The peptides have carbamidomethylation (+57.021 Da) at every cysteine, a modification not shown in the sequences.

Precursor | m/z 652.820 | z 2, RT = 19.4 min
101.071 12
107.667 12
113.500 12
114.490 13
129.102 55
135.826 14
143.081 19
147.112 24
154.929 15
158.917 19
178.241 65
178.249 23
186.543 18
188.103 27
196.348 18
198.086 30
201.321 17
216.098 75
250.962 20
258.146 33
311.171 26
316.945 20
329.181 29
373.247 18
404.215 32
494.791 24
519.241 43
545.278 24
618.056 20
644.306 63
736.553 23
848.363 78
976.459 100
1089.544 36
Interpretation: NTLKDVDDEQK - almost certain
Modifications: none; Intensity explained: 65%; Backbone bonds with an ion: 6 of 10; Observed mass: 1303.625 Da; Order not fixed by the main ion series: N1-T2, D5-D7, E9-Q10
Explained peaks: immonium Q 101.071; y1-H2O 129.102; y1 147.112; a2 188.103; b2-H2O 198.086; b2 216.098; y2-NH3 258.146; b3-H2O 311.171; b3 329.181; y3 404.215; y4 519.241; y9 2+ 545.278; parent-NH3 2+ 644.306; y7 848.363; y8 976.459; y9 1089.544

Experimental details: Organism of origin: Prevotella intermedia ATCC 25611 = DSM 20706. Conditions of this sample: strain: ATCC 25611. Proteins were subjected to digestion with trypsin. Spectra were recorded on Orbitrap Fusion Lumos using HCD fragmentation.